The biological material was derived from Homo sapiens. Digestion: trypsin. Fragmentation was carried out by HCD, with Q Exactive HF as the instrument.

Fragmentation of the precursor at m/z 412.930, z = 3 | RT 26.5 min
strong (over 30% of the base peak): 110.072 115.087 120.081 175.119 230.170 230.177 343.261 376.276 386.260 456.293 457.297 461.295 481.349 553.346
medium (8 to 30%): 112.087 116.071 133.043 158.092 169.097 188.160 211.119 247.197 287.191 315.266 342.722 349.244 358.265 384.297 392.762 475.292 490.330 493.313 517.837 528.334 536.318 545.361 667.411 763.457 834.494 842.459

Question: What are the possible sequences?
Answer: (tmt)-GVAARPPALR - firm, 99%

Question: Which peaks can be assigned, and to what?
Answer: R-NH3 immonium = 112.087; y1-NH3 = 158.092; y1 = 175.119; cleaved tag = 230.170; b1 = 287.191; b5^2+ = 342.722; a2 = 358.265; b2 = 386.260; y4 = 456.293; b3 = 457.297; b8^2+ = 475.292; b4 = 528.334; y5-NH3 = 536.318; y5 = 553.346; b5-NH3 = 667.411; y7-NH3 = 763.457; y8-NH3 = 834.494

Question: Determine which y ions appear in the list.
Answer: y1, y4 and y5.

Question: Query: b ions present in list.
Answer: b1, b2, b3, b4, b5 and b8.

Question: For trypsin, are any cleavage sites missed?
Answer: Zero.